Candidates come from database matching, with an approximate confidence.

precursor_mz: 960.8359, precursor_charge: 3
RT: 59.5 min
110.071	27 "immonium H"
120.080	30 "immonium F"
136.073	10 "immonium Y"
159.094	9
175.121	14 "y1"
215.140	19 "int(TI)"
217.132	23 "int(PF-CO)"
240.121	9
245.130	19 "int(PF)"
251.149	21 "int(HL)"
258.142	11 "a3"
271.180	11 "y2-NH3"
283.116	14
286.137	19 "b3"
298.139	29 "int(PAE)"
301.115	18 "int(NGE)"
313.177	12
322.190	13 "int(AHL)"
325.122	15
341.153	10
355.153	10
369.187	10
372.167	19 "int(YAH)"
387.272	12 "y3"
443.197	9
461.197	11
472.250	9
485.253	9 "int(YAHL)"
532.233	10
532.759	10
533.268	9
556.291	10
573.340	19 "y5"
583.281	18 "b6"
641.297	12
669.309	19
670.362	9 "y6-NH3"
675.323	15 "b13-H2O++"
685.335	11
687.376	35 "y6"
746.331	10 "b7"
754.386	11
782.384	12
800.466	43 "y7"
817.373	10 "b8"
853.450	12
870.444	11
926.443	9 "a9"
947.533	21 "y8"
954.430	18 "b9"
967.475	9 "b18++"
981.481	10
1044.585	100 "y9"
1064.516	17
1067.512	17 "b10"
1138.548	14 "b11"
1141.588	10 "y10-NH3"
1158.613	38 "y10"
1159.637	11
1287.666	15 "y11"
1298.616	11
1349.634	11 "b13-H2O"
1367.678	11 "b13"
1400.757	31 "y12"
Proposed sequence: LGDPAEYAHLAQTIIENPFLNGEVIR, 0.99
Formula: C130H202N34O40 | Theoretical neutral mass: 2879.4818 Da | Mass error: +1.4 ppm | Organism: Oryctolagus cuniculus | Neutral mass: 2879.486 Da | Order not fixed by the main ion series: L1-D3, P4-E6, Q12-T13, G22-E23, V24-I25

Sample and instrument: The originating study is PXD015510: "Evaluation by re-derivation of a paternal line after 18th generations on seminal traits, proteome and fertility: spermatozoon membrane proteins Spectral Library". The biological source of the sample is Oryctolagus cuniculus cuniculus. Recorded for this sample: strain: paternal line R; material: spermatozoa. Peptides were produced with trypsin as the protease. Instrument of acquisition: TripleTOF 5600.